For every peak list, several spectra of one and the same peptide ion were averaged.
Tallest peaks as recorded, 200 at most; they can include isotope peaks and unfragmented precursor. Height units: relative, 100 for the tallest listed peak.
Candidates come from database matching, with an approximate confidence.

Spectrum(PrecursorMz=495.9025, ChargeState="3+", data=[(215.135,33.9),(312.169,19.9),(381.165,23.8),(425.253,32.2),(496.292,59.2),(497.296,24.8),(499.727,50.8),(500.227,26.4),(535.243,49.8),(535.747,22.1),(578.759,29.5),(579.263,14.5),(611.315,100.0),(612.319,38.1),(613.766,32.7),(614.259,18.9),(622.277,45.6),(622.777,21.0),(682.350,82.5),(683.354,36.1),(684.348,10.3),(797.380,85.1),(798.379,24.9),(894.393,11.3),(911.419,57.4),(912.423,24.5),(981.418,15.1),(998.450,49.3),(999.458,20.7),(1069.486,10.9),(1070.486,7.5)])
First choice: ELSSASNDADALHR (confidence 0.99)
Modifications: none
Calculated mass: 1484.6855 Da
Intensity explained: 90%
Bond coverage: 10 of 13
Order not shown by the fragments: E1-L2, D10-A11, H13-R14
Peak annotations: a2+ at 215.135, y2+ at 312.169, y3+ at 425.253, y9++ at 499.727, y9++ isotope at 500.227, y10++ at 535.243, y10++ isotope at 535.747, y11++ at 578.759, y11++ isotope at 579.263, y5+ at 611.315, y5+ isotope at 612.319, y12-NH3++ at 613.766, y12-NH3++ isotope at 614.259, y12++ at 622.277, y12++ isotope at 622.777, y6+ at 682.350, y6+ isotope at 683.354, y6+ 2nd isotope at 684.348, y7+ at 797.380, y7+ isotope at 798.379, y8-NH3+ at 894.393, y8+ at 911.419, y8+ isotope at 912.423, y9-NH3+ at 981.418, y9+ at 998.450, y9+ isotope at 999.458, y10+ at 1069.486, y10+ isotope at 1070.486

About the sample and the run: Species sampled: Zea mays. Fragmentation method: CID.